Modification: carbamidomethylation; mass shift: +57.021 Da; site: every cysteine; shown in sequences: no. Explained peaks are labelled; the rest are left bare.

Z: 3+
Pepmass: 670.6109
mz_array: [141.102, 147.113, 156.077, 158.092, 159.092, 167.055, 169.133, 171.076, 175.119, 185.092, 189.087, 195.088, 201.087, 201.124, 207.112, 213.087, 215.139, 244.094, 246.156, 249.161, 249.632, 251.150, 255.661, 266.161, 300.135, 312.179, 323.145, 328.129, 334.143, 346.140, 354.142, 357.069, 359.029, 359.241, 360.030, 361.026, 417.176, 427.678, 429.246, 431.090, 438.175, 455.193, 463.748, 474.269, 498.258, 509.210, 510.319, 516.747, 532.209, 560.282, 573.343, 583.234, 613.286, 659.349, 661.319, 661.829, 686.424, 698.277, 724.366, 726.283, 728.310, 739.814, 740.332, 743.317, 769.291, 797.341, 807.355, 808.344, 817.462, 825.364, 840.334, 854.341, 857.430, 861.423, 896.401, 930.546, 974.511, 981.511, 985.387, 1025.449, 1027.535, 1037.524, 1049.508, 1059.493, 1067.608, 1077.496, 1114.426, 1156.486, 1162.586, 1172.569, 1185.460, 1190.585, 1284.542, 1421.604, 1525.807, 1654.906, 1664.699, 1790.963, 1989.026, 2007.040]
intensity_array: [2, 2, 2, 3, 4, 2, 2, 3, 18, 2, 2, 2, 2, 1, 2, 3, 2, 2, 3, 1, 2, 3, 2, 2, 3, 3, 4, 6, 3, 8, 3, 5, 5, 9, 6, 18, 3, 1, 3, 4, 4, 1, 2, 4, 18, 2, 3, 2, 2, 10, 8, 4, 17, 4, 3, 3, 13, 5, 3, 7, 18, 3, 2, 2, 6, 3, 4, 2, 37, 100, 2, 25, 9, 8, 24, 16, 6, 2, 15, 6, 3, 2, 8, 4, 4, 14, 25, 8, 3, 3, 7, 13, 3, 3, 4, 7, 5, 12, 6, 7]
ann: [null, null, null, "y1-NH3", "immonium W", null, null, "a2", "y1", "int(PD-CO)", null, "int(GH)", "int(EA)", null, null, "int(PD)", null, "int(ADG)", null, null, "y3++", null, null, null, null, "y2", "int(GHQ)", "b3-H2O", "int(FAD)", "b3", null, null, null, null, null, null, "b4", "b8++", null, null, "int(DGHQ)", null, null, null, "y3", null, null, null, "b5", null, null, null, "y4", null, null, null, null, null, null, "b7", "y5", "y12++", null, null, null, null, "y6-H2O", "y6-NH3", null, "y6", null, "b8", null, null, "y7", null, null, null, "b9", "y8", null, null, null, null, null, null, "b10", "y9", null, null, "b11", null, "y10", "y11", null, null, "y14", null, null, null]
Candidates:
#1 [Gln->pyro-Glu]-QSFADGHQMEAPDDWHR | near certain
Matched intensity: 52%
Backbone bonds with an ion: 14 of 16
Neutral mass: 2008.811 Da
Order taken from the database: Q1-F3

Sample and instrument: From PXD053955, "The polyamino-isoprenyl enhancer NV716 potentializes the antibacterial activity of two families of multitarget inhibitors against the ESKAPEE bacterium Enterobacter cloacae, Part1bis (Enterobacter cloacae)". Organism: Enterobacter cloacae. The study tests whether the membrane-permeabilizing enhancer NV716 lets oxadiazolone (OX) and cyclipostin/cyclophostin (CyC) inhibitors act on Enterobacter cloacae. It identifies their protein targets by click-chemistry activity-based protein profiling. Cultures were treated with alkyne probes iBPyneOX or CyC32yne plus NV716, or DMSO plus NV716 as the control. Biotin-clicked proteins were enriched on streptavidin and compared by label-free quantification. The sample: strain: ATCC 23355; material: cell lysate; extract: streptavidin enrichment of click-labelled proteins. Cleaved with trypsin. Source instrument: Q Exactive Plus. Fragment m/z values are singly charged equivalents where a charge could be assigned, and as recorded otherwise.